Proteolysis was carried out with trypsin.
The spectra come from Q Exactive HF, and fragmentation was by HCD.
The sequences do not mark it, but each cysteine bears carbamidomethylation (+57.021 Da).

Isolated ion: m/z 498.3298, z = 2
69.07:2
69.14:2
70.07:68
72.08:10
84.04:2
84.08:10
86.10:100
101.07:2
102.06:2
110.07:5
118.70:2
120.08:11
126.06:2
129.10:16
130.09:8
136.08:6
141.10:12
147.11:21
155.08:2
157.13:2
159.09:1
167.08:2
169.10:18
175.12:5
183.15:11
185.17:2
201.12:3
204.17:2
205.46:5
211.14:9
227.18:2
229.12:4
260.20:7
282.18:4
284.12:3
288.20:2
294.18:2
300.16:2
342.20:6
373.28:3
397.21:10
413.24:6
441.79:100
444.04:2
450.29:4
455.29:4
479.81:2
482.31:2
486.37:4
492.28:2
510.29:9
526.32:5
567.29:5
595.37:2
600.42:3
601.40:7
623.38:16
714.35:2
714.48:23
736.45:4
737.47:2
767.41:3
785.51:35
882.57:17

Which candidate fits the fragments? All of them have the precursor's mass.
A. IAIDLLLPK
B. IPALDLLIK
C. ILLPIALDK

B
Per candidate, the matched b and y ions number 5 for A, 14 for B and 4 for C.

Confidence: 99%
Fragment annotation:
y1 147.11
y2 260.20
y3 373.28
y4 486.37
y5 601.40
y6 714.48
y7 785.51
y8 882.57
y8(2+) 441.79
b2 211.14
b3 282.18
b5 510.29
b6 623.38
b7 736.45
y1-H2O 129.10
y1-NH3 130.09
b5-H2O 492.28
a2 183.15
int PA-CO 141.10
int PA 169.10
int LD-CO 201.12
int LL 227.18
int LD 229.12
int ALD 300.16
int LDL 342.20
int PALD 397.21
int ALDL 413.24
int LDLL 455.29
imm P 70.07
imm K-NH3 84.08
imm L/I 86.10